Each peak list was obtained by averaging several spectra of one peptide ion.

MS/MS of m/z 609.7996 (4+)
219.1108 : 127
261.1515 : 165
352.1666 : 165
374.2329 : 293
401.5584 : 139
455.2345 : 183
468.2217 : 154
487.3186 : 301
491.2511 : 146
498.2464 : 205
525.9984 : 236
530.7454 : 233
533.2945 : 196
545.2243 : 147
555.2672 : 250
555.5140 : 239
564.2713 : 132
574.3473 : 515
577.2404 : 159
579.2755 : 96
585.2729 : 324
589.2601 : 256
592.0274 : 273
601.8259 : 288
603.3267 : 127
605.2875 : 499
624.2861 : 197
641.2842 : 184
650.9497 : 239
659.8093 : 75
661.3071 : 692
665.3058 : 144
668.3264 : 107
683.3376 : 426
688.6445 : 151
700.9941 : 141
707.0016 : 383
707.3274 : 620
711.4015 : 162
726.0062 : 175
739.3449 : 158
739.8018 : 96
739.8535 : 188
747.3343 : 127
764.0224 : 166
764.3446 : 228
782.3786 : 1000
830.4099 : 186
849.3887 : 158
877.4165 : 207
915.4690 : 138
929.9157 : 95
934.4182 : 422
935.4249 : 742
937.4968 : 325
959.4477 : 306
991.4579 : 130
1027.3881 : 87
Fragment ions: 261.15 y2 +NK, 374.23 y3 +L, 487.32 y4 +I, 574.35 y5 +S, 711.40 y6 +H, 937.50 y8 +PE, 533.29 y9++ +K, 601.83 y10++ +H, 401.56 y10+++, 739.34 y12++ +C[+57.0215]D, 877.42 y14++ +FE, 585.27 y14+++, 991.46 y16++ +LD, 661.31 y16+++, 707.00 y17+++ +H, 555.27 y18++++ +V, 592.03 y19++++ +F, 219.11 b2 +AF, 455.23 b4 +VH, 683.34 b6 +LD, 830.41 b7 +F, 959.45 b8 +E, 726.01 b18+++, 764.02 b19+++ +N, 605.29 precursor-H2O++++, 564.27 PEHSI internal, 555.51 y18++++ M+1, 707.33 y17+++ M+1, 739.85 y12++ M+1, 764.34 b19+++ M+1
Assignment: AFVHLDFEC[+57.0215]DHKPEHSILNK (confidence 99%)
Modifications: carbamidomethylation on C9
Theoretical neutral mass: 2435.1692 Da
Explained intensity: 58%
Bond coverage: 16 of 19
Stretches of unproven order: L5-D6, C9-D10, P13-E14

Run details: Sample species: Zea mays. These are CID spectra.